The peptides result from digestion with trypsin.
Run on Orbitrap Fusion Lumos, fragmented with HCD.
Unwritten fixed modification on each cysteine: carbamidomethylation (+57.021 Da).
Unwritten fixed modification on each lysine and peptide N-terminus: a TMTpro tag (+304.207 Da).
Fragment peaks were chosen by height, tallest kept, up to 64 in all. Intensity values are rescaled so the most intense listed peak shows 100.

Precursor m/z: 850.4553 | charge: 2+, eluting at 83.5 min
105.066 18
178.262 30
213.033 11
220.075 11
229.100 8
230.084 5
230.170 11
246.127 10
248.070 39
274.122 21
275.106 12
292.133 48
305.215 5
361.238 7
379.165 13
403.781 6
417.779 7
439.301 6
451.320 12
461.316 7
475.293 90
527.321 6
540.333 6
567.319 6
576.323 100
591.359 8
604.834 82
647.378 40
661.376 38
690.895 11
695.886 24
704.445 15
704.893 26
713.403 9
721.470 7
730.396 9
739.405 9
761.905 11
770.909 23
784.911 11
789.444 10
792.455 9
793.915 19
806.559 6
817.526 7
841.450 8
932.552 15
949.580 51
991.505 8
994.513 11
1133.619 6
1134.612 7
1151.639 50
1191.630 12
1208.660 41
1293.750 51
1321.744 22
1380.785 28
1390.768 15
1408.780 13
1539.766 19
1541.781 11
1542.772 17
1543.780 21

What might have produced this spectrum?
RFLLDSDGLSCL, 99%

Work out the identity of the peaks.
ion	m/z
SC-28 internal	220.075
SC internal	248.070
y2-18	274.122
y2	292.133
intact tag	305.215
y3	379.165
b1	461.316
b7-18^2	567.319
b7^2	576.323
b2-17	591.359
b8^2	604.834
b9^2	661.376
b10-18^2	695.886
b3-17	704.445
b10^2	704.893
b3	721.470
b11^2	784.911
b4-17	817.526
p-18^2	841.450
b5-17	932.552
b5	949.580
b7-18	1133.619
b7-17	1134.612
b7	1151.639
b8-17	1191.630
b8	1208.660
a9	1293.750
b9	1321.744
a10	1380.785
b10-18	1390.768
b10	1408.780

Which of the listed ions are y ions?
y2 and y3.

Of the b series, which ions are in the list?
b1, b3, b5, b7, b8, b9, b10 and b11.